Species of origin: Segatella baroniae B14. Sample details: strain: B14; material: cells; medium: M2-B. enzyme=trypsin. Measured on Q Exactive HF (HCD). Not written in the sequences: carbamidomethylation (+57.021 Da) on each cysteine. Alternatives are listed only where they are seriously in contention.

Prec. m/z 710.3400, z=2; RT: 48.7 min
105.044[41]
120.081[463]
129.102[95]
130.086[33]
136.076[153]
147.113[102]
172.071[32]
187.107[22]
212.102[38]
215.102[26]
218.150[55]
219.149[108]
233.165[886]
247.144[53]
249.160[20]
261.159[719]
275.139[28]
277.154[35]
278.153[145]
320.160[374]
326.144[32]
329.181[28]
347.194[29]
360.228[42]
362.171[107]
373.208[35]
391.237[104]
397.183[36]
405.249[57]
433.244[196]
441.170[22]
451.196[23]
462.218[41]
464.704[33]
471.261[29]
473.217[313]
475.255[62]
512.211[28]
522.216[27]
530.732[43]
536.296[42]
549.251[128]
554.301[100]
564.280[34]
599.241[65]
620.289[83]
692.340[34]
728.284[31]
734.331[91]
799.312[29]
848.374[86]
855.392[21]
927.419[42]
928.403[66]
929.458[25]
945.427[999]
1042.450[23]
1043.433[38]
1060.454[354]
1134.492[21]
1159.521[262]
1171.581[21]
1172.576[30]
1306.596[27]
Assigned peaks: 945.427 y9 | 233.165 a2 | 261.159 b2 | 120.081 imm F | 1060.454 y10 | 473.217 y9 2+ | 1159.521 y11 | 549.251 y5 | 219.149 internal-FV-CO | 362.171 internal-FVD | 147.113 y1 | 554.301 b5-H2O | 129.102 y1-H2O | 734.331 y7 | 848.374 y8 | 620.289 y6 | 928.403 y9-NH3 | 599.241 internal-PNNASD | 475.255 b4 | 218.150 y2 | 247.144 internal-FV | 530.732 y10 2+ | 360.228 b3 | 927.419 y9-H2O | 462.218 y4 | 1043.433 y10-NH3 | 212.102 internal-PN | 397.183 internal-PNNA | 130.086 y1-NH3 | 464.704 y9-NH3 2+ | 326.144 internal-PNN | 347.194 y3 | 329.181 y3-H2O | 522.216 y10-NH3 2+ | 1306.596 y12 | 215.102 internal-VD | 1042.450 y10-H2O | 441.170 internal-DPNN | 187.107 internal-VD-CO
Candidates, best first:
- LFVDPNNASDEAK [99%]
Modifications: none
Formula: C61H94N16O23
Share of listed intensity explained: 78%
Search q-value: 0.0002